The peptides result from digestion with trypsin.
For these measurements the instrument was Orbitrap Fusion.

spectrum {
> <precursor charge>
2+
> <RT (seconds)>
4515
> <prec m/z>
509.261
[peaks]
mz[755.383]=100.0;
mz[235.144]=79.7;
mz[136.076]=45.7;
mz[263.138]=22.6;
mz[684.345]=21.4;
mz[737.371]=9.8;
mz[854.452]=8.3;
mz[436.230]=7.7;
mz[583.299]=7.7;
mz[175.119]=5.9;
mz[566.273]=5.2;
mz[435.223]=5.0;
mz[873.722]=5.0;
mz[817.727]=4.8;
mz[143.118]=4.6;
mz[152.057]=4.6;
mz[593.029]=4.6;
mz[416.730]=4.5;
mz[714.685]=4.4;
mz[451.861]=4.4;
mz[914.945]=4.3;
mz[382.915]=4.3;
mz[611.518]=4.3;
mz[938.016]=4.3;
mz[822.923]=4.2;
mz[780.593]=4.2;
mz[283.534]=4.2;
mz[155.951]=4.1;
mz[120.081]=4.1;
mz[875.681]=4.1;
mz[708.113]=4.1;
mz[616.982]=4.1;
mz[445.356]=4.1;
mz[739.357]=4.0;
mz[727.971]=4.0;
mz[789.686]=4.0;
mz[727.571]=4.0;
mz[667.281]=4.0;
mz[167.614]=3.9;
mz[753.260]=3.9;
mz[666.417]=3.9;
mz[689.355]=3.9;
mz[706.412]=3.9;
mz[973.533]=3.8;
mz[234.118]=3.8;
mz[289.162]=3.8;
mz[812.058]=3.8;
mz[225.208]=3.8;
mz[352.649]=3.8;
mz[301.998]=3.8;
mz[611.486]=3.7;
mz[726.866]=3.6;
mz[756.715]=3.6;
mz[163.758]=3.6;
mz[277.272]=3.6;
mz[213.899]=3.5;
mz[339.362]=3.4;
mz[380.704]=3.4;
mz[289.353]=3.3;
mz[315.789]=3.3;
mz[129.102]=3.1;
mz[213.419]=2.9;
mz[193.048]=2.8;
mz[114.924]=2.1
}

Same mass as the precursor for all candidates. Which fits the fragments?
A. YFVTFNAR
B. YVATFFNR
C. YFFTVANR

The peptide is YVATFFNR (B). Series b and y, matched ions: 2 for A, 9 for B and 3 for C.

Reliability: 0.99
Annotated peaks: 120.081 = Imm-F | 136.076 = Imm-Y | 175.119 = y(1) | 235.144 = a(2) | 263.138 = b(2) | 289.162 = y(2) | 435.223 = b(4) | 436.230 = y(3) | 566.273 = y(4)-NH3 | 583.299 = y(4) | 684.345 = y(5) | 737.371 = y(6)-H2O | 755.383 = y(6) | 854.452 = y(7)